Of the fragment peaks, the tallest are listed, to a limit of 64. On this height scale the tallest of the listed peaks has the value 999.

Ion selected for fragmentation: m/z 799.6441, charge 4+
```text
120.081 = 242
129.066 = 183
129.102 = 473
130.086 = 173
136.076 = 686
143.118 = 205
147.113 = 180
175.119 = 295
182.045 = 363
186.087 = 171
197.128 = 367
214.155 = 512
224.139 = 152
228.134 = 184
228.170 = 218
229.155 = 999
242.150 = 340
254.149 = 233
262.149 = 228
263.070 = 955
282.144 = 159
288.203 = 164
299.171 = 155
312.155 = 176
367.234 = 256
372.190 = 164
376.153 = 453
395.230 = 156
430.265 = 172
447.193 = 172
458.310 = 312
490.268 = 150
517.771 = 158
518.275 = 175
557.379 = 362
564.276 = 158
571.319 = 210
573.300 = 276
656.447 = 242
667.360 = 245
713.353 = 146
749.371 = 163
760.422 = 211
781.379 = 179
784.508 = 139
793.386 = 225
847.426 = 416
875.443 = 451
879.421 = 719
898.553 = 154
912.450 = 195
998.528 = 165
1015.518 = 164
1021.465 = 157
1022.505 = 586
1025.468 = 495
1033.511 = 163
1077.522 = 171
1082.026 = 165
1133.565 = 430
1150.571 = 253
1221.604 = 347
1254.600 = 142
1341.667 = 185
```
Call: QLGIYSSVGQLYEPVDKDQVM[Oxidation]FYKEDK (0.90)
Molecular formula: C144H219N33O47S
Monoisotopic mass: 3194.5482 Da
Precursor mass error: -0.3 ppm
Precursor neutral mass: 3194.547 Da
Residues the ladder does not order: Q1-L2, I4-S7, V8-Q10, Y12-E13, P14-V15, D16-D26
Fragment matches: Imm-F = 120.08, y1-18 = 129.10, y1-17 = 130.09, Imm-Y = 136.08, y1 = 147.11, a2 = 214.16, b2-18 = 224.14, b2 = 242.15, b3-17 = 282.14, b3 = 299.17, internal PVD = 312.16, internal KDQ = 372.19, b4-17 = 395.23, b7 = 749.37, y12^2+ = 781.38, y14-64^2+ = 847.43, y14^2+ = 879.42, y7-64 = 912.45, b10-18 = 1015.52, y16^2+ = 1025.47, b10 = 1033.51, y17^2+ = 1082.03, y10-64 = 1254.60

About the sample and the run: Proteins were cut into peptides with trypsin. The instrument in this experiment was Q Exactive Plus; ions were fragmented by HCD.